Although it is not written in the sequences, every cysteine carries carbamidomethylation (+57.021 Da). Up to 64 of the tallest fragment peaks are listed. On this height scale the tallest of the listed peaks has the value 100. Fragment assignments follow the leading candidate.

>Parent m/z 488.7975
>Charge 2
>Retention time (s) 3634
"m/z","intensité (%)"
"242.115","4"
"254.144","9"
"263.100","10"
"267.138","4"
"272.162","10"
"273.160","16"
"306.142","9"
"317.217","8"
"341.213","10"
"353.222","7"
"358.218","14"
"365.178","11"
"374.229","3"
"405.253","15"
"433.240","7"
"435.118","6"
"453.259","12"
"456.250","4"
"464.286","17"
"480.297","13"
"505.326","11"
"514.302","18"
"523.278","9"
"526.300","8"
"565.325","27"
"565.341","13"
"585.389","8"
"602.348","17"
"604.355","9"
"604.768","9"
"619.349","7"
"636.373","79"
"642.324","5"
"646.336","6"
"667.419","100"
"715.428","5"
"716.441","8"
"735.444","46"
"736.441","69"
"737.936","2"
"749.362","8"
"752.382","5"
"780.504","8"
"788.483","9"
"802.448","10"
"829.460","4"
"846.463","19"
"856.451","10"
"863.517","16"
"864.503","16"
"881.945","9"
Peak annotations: int. VAT (272.162); y3+ (317.217); b3+ (341.213); y4+ (464.286); y5+ (565.341); y6-NH3+ (619.349); y6+ (636.373); y7+ (735.444); y8-NH3+ (846.463)
Peptide: IQVATFLGK [99%]
Modifications: none
Elemental formula: C46H77N11O12
Theoretical neutral mass: 975.5753 Da
Matched intensity: 27%
Backbone bonds with an ion: 5 of 8
Neutral mass: 975.580 Da

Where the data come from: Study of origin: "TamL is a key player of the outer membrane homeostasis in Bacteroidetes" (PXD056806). Origin (species): Flavobacterium johnsoniae. Sample conditions: medium: CYE medium. enzyme=trypsin. Spectra from timsTOF Pro.